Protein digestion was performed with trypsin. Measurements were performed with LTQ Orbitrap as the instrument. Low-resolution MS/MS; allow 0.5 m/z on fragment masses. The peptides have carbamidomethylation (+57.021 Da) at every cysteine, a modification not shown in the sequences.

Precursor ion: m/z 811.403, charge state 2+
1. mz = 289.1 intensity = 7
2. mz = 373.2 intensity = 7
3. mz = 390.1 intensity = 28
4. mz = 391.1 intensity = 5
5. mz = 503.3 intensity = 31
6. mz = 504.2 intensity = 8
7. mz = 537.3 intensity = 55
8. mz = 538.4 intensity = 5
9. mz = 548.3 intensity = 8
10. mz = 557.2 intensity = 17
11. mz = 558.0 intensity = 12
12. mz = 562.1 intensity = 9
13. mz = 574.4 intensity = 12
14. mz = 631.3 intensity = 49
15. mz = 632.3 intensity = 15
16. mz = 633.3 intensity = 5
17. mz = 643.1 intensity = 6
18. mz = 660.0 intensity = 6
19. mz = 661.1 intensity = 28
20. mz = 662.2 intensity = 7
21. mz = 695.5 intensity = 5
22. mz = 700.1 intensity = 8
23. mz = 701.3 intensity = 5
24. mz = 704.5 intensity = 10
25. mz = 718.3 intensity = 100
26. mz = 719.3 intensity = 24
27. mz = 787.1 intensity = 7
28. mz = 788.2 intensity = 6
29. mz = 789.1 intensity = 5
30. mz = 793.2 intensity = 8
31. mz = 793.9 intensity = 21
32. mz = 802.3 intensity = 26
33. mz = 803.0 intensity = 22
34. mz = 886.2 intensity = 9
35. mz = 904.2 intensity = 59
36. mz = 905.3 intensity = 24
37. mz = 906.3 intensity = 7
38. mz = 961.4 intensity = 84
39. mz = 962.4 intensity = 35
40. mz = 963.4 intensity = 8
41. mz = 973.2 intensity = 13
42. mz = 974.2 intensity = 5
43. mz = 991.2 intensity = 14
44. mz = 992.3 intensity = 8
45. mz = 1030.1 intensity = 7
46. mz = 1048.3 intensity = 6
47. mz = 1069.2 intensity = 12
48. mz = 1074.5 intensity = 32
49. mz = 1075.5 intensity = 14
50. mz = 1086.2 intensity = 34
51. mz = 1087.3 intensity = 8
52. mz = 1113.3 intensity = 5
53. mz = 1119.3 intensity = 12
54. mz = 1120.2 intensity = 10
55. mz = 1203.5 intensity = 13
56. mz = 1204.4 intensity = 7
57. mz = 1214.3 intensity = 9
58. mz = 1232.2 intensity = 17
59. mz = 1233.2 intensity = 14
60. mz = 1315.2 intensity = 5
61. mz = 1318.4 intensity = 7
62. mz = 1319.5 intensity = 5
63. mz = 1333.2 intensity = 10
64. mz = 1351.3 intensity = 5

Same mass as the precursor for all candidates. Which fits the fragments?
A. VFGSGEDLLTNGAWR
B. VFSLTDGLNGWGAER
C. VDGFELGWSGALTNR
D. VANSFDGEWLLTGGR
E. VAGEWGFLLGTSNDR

VDGFELGWSGALTNR, candidate C.

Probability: 0.99
Annotated peaks: 289.1: y2; 373.2: y3-NH3; 390.1: y3; 503.3: y4; 504.2: y4 isotope; 548.3: b5; 557.2: y5-NH3; 574.4: y5; 631.3: y6; 632.3: y6 isotope; 643.1: b6-H2O; 661.1: b6; 662.2: b6 isotope; 700.1: b7-H2O or y7-H2O; 704.5: y13++; 718.3: y7; 719.3: y7 isotope; 802.3: precursor-H2O++; 904.2: y8 or b8; 961.4: y9; 962.4: y9 isotope; 991.2: b9; 992.3: b9 isotope; 1048.3: b10; 1074.5: y10; 1075.5: y10 isotope; 1119.3: b11; 1120.2: b11 isotope; 1203.5: y11; 1204.4: y11 isotope